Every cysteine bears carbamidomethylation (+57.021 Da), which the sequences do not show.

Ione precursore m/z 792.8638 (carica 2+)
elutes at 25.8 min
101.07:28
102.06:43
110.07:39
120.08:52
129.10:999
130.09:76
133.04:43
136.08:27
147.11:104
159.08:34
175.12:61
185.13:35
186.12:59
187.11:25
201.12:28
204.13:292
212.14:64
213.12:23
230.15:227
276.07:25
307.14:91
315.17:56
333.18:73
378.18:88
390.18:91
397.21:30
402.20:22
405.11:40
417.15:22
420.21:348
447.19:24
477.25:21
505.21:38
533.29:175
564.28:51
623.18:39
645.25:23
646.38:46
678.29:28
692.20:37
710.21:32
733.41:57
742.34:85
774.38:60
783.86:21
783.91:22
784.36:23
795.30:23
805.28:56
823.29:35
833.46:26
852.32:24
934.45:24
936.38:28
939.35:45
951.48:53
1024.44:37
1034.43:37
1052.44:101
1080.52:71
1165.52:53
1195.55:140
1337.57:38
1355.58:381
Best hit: TKCDEW[Dioxidation]SIISEGK
Est. probability: 0.90
Molecular formula: C66H105N17O26S
Monoisotopic mass: 1583.7137 Da
Mass error: -0.4 ppm
Share of listed intensity explained: 81%
Backbone bonds with an ion: 12 of 12
Neutral mass: 1583.713 Da
Order taken from the database: none
Assigned peaks:
  129.10 y1-H2O
  1355.58 y11
  420.21 y4
  204.13 y2
  230.15 b2
  533.29 y5
  1195.55 y10
  147.11 y1
  1052.44 b8
  390.18 b3
  742.34 y12 2+
  130.09 y1-NH3
  333.18 y3
  1080.52 y9
  212.14 b2-H2O
  186.12 y2-H2O
  733.41 y7
  315.17 y3-H2O
  1165.52 b9
  951.48 y8
  646.38 y6
  939.35 b7
  102.06 Imm-E
  133.04 Imm-C(cam)
  405.11 internal CDE
  623.18 internal CDEW[Dioxidation]
  505.21 b4
  1337.57 y11-H2O
  1024.44 a8
  1034.43 b8-H2O
  201.12 internal SI
  678.29 y11 2+
  276.07 internal CD
  187.11 y2-NH3
  852.32 b6
  934.45 y8-NH3
  784.36 precursor-NH3 2+
  213.12 b2-NH3
  402.20 y4-H2O
  783.86 precursor-H2O 2+

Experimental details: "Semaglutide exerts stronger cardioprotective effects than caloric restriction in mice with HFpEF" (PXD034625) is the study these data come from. The sample comes from Mus musculus. Experimental condition: material: blood plasma. The peptides result from digestion with trypsin. Fragmentation technique: HCD.